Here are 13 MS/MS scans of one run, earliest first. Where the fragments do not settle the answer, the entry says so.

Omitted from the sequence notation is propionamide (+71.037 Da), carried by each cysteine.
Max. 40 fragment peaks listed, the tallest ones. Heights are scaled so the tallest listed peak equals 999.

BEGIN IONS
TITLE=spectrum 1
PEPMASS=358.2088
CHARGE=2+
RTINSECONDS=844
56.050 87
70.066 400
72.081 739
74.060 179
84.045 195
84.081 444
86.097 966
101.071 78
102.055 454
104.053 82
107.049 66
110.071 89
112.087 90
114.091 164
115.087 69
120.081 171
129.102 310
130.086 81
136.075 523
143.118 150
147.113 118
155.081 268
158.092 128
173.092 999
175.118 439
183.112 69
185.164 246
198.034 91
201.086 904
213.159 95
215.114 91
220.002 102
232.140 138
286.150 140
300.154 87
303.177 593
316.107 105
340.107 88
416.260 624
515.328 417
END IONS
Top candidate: AEVIAGR
Posterior probability: 0.99
Identified fragments: 175.12 y1; 232.14 y2; 303.18 y3; 416.26 y4; 515.33 y5; 201.09 b2; 300.15 b3; 158.09 y1-NH3; 215.11 y2-NH3; 286.15 y3-NH3; 173.09 a2; 185.16 int. VI-CO; 213.16 int. VI; 72.08 V immonium; 84.05 E-H2O immonium; 86.10 L/I immonium; 102.06 E immonium; 112.09 R-NH3 immonium

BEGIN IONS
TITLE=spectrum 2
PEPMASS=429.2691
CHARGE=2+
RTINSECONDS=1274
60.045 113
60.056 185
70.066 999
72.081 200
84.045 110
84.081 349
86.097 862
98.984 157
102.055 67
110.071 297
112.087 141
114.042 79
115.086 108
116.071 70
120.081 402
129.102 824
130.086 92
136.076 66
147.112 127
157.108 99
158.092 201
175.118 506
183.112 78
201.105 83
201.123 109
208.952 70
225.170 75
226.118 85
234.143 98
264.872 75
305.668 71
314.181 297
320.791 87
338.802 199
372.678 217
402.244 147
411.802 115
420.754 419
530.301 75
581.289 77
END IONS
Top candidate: RLTLAGAR
Posterior probability: 0.60
Identified fragments: 175.12 y1; 157.11 y1-H2O; 158.09 y1-NH3; 420.75 p-NH3^2; 86.10 L/I immonium; 112.09 R-NH3 immonium

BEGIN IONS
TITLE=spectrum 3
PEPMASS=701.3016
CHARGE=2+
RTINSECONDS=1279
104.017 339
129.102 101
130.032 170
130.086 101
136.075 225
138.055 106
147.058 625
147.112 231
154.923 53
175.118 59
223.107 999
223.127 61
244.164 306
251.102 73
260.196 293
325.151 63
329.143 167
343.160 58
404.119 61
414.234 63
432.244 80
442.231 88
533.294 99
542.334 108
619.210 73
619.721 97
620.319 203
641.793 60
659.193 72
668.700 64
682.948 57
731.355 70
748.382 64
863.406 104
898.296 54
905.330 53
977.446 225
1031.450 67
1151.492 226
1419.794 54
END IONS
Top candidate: SYCNDQSTGDIK
Posterior probability: 0.99
Identified fragments: 147.11 y1; 260.20 y2; 432.24 y4; 533.29 y5; 620.32 y6; 748.38 y7; 863.41 y8; 977.45 y9; 1151.49 y10; 251.10 b2; 129.10 y1-H2O; 130.09 y1-NH3; 414.23 y4-H2O; 731.36 y7-NH3; 223.11 a2; 404.12 int. CND; 136.08 Y immonium

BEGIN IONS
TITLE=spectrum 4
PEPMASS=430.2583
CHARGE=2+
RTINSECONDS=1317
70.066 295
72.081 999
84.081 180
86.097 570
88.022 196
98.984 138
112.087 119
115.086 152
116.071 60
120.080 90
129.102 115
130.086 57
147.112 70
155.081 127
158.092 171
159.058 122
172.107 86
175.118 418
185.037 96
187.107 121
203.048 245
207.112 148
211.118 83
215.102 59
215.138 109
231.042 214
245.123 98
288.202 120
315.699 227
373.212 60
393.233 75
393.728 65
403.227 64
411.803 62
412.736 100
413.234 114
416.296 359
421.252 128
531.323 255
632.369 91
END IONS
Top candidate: RATKDIR
Posterior probability: 0.99
Identified fragments: 175.12 y1; 288.20 y2; 403.23 y3; 531.32 y4; 632.37 y5; 158.09 y1-NH3; 211.12 b2-NH3; 421.25 p-H2O^2; 84.08 K-NH3 immonium; 86.10 L/I immonium; 112.09 R-NH3 immonium

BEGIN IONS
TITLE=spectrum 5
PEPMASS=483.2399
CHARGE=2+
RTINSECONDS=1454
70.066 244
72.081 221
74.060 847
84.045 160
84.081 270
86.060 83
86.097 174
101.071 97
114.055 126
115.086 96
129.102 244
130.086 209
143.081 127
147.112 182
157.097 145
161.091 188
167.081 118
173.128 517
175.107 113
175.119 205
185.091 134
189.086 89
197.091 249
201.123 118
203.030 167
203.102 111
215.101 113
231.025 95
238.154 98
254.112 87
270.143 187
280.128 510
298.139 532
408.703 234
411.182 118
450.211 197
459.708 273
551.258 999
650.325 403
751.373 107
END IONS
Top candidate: (ac)-ATTVTCTR
Posterior probability: 0.99
Identified fragments: 175.12 y1; 450.21 y3; 551.26 y4; 650.33 y5; 751.37 y6; 114.06 b1; 215.10 b2; 197.09 b2-H2O; 298.14 b3-H2O; 86.06 a1; 72.08 V immonium; 74.06 T immonium

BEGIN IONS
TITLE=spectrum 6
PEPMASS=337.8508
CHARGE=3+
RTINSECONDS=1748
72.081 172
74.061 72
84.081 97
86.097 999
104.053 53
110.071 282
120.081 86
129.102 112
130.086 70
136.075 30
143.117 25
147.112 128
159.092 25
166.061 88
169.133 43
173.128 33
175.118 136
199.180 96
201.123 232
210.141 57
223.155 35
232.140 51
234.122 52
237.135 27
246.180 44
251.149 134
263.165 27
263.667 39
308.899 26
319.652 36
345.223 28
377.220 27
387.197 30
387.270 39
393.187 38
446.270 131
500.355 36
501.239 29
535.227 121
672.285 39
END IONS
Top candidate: LLLHCEGR
Posterior probability: 0.98
Identified fragments: 175.12 y1; 232.14 y2; 535.23 y4; 672.29 y5; 393.19 y6^2; 199.18 a2; 223.16 int. LH-CO; 251.15 int. LH; 86.10 L/I immonium; 110.07 H immonium

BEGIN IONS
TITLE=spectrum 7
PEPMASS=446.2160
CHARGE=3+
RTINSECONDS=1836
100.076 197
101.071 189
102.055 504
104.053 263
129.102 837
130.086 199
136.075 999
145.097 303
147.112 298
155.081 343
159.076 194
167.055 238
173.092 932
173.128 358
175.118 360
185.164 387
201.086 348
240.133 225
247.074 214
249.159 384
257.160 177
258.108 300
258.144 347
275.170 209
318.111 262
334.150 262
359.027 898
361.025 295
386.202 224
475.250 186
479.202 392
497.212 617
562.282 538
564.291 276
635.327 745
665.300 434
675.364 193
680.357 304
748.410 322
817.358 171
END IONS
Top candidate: AEMDAAIASCKR
Posterior probability: 0.90
Identified fragments: 175.12 y1; 564.29 y4; 635.33 y5; 748.41 y6; 201.09 b2; 173.09 a2; 258.11 int. DAA; 318.11 int. MDA; 102.06 E immonium; 104.05 M immonium

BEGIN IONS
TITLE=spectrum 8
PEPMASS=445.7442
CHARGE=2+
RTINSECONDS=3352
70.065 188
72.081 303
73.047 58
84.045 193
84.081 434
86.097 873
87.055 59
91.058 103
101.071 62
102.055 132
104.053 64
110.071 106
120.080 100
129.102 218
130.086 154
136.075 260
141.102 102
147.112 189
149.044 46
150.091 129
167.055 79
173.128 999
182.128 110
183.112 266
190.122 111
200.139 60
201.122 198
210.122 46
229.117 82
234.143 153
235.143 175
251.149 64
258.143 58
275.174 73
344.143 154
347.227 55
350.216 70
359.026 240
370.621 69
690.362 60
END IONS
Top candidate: SLDLDISK
Posterior probability: 0.99
Identified fragments: 147.11 y1; 234.14 y2; 347.23 y3; 690.36 y6; 201.12 b2; 129.10 y1-H2O; 130.09 y1-NH3; 183.11 b2-H2O; 173.13 a2; 229.12 int. LD; 344.14 int. DLD; 84.08 K-NH3 immonium; 86.10 L/I immonium

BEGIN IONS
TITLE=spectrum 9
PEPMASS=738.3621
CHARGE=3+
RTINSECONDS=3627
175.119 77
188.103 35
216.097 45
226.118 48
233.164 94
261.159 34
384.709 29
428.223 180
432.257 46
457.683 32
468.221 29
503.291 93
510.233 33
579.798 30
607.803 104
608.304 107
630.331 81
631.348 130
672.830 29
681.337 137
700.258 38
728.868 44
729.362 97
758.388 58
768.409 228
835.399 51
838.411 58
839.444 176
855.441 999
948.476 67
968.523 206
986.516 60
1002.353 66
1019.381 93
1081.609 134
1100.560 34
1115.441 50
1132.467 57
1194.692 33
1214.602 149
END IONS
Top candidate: NTNDANSCQIIIPQNQVNR
Posterior probability: 0.90
Identified fragments: 175.12 y1; 630.33 y5; 758.39 y6; 855.44 y7; 428.22 y7^2; 968.52 y8; 1081.61 y9; 1194.69 y10; 216.10 b2; 1019.38 b9; 1132.47 b10; 838.41 y7-NH3; 700.26 b7-NH3; 1002.35 b9-NH3; 1115.44 b10-NH3; 188.10 a2; 226.12 int. PQ; 468.22 int. PQNQ

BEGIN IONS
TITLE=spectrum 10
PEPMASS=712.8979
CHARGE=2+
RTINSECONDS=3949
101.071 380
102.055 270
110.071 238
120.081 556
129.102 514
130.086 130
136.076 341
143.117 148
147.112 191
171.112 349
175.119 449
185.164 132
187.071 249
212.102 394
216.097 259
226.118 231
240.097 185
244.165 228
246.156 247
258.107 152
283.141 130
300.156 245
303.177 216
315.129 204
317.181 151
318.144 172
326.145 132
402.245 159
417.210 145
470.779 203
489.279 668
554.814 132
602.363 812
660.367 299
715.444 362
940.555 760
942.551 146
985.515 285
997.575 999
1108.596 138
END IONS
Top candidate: LGEQGPQILSVQR
Posterior probability: 0.99
Identified fragments: 175.12 y1; 303.18 y2; 402.25 y3; 489.28 y4; 602.36 y5; 715.44 y6; 940.56 y8; 470.78 y8^2; 997.58 y9; 171.11 b2; 300.16 b3; 554.81 y10-NH3^2; 143.12 a2; 187.07 int. GE; 226.12 int. PQ; 240.10 int. EQ-H2O; 258.11 int. EQ; 283.14 int. QGP; 315.13 int. GEQ; 101.07 Q immonium; 102.06 E immonium

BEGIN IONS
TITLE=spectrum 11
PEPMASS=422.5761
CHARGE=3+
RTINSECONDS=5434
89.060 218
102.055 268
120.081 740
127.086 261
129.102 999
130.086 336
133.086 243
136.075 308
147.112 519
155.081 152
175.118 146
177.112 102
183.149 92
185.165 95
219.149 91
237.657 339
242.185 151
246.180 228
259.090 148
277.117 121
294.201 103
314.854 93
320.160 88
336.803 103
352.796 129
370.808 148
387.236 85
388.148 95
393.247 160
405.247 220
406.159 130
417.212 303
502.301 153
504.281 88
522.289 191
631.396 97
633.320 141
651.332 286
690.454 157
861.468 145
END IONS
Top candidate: LKYPLEEFVK
Posterior probability: 0.99
Identified fragments: 147.11 y1; 246.18 y2; 393.25 y3; 522.29 y4; 651.33 y5; 861.47 y7; 242.19 b2; 405.25 b3; 502.30 b4; 129.10 y1-H2O; 130.09 y1-NH3; 504.28 y4-H2O; 633.32 y5-H2O; 387.24 b3-H2O; 259.09 int. EE; 277.12 int. EF; 388.15 int. EEF-H2O; 406.16 int. EEF; 102.06 E immonium; 120.08 F immonium; 136.08 Y immonium

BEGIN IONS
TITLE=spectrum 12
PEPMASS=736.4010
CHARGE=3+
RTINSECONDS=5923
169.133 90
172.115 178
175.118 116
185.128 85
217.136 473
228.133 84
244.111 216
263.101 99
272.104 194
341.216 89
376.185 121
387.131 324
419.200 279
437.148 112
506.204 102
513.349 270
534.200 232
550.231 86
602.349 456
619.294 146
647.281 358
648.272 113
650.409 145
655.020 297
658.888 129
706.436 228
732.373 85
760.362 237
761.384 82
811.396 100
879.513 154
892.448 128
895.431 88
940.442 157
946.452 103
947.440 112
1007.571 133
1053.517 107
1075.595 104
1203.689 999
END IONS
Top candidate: MIPCDFLIPVQTQHPIRK
Posterior probability: 0.90
Identified fragments: 513.35 y4; 650.41 y5; 879.51 y7; 1007.57 y8; 1203.69 y10; 602.35 y10^2; 658.89 y11^2; 655.02 y16^3; 217.14 a2; 376.19 int. DFL; 387.13 int. PCD; 437.15 int. CDF; 534.20 int. PCDF; 550.23 int. CDFL; 647.28 int. PCDFL; 760.36 int. PCDFLI

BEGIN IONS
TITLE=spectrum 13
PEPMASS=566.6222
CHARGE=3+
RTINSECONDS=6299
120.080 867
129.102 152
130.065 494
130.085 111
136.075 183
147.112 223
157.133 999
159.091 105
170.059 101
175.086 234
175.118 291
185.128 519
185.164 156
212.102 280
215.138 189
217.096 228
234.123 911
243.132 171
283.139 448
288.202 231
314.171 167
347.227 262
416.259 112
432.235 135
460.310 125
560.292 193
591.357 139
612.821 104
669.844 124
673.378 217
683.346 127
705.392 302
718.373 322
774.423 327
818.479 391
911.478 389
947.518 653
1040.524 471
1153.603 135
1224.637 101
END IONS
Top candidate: NIAFETELAYLSGNR
Posterior probability: 0.60
Identified fragments: 175.12 y1; 120.08 F immonium; 136.08 Y immonium
Probable second peptide in the scan: ALELNMLSLK, charge 2, m/z 566.33; its peaks: 147.11 y1; 185.13 b2; 314.17 b3; 347.23 y3; 460.31 y4; 591.36 y5; 705.39 y6; 818.48 y7; 947.52 y8

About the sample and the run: Source species: Homo sapiens. Recorded for this sample: material: brain tissue, Brodmann area 39; extract: sarkosyl-insoluble fraction; clinical group: corticobasal degeneration. Digestion enzyme: trypsin. The instrument in this experiment was Q Exactive HF; ions were fragmented by HCD.